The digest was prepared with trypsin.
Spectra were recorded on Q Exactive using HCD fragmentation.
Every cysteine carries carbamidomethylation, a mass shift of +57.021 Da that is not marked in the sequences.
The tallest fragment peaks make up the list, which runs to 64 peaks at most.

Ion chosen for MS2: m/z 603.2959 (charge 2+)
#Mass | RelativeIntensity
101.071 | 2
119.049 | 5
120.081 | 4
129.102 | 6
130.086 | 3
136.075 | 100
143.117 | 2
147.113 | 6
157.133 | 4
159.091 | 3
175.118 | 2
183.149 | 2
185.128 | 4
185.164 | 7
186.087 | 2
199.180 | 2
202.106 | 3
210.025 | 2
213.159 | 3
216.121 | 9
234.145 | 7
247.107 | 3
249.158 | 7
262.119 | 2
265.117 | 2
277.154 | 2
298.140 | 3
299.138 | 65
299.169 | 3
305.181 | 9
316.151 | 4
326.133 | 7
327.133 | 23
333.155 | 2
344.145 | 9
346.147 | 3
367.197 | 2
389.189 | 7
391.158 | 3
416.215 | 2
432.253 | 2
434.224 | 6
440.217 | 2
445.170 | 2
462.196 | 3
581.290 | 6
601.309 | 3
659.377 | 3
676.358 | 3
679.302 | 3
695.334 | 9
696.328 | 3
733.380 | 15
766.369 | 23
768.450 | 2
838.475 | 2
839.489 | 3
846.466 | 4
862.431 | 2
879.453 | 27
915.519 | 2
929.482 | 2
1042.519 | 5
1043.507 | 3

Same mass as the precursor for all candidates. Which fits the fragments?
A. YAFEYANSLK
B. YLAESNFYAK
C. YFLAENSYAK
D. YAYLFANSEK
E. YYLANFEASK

Select E (YYLANFEASK).

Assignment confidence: confident
Identified fragments:
120.081: F immonium
129.102: y1-H2O
130.086: y1-NH3
136.075: Y immonium
147.113: y1
157.133: LA-CO internal
185.128: LA internal
186.087: AN internal
234.145: y2
249.158: YL-CO internal
262.119: NF internal
277.154: YL internal
299.138: a2
299.169: LAN internal
305.181: y3
327.133: b2
333.155: ANF internal
391.158: NFE internal
416.215: y4-H2O
434.224: y4
440.217: b3
462.196: ANFE internal
581.290: y5
695.334: y6
766.369: y7
862.431: y8-NH3
879.453: y8
1042.519: y9